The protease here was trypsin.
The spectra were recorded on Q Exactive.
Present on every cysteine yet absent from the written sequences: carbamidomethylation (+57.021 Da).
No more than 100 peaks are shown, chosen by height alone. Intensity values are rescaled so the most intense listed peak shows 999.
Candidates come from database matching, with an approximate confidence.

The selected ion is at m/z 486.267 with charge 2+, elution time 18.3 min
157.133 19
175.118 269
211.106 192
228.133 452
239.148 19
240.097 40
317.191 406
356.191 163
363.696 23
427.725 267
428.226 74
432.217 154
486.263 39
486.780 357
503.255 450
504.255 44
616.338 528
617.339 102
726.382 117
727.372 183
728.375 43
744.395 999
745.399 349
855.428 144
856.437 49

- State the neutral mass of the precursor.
  It is 970.519 Da, since (m/z − 1.00728) × 2 gives that value.

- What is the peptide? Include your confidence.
  VQQLADAAR (very high)

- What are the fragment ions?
  175.118 = y1 | 211.106 = b2-NH3 | 228.133 = b2 | 317.191 = y3 | 356.191 = b3 | 363.696 = y7-H2O++ | 427.725 = y8-H2O++ | 428.226 = y8-H2O++ 13C | 432.217 = y4 | 486.263 = parent++ | 503.255 = y5 | 504.255 = y5 13C | 616.338 = y6 | 617.339 = y6 13C | 727.372 = y7-NH3 | 728.375 = y7-NH3 13C | 744.395 = y7 | 745.399 = y7 13C | 855.428 = y8-NH3 | 856.437 = y8-NH3 13C

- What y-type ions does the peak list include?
  y1, y3, y4, y5, y6 and y7.

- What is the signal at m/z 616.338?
  The ion y6 gives the peak at m/z 616.338; it corresponds to the last 6 residues (LADAAR), charge 1+.